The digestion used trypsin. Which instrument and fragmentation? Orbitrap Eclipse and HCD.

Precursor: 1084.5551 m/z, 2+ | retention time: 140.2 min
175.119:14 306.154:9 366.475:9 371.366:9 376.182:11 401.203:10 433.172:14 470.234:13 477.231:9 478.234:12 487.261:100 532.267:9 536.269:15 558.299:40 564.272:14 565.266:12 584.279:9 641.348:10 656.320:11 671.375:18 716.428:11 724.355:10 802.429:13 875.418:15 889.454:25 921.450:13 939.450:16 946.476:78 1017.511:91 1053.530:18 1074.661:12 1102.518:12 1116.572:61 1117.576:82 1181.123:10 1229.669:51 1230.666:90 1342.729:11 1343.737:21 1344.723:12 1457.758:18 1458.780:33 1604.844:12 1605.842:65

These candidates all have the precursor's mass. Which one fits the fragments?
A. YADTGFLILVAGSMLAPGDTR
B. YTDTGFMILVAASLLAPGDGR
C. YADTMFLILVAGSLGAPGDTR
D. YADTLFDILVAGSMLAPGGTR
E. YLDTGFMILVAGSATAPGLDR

Best fit: D
Tally of matched b and y ions: 1 for A, 1 for B, 1 for C, 15 for D and 2 for E.

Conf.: 99%
Peaks accounted for: 175.119 is y1; 401.203 is internal-ADTL; 433.172 is b4-H2O; 470.234 is y5-NH3; 477.231 is internal-DTLF; 487.261 is y5; 536.269 is a5; 558.299 is y6; 564.272 is b5; 671.375 is y7; 802.429 is y8; 889.454 is y9; 921.450 is b8-H2O; 939.450 is b8; 946.476 is y10; 1017.511 is y11; 1116.572 is y12; 1117.576 is y12 iso1; 1229.669 is y13; 1342.729 is y14; 1457.758 is y15; 1604.844 is y16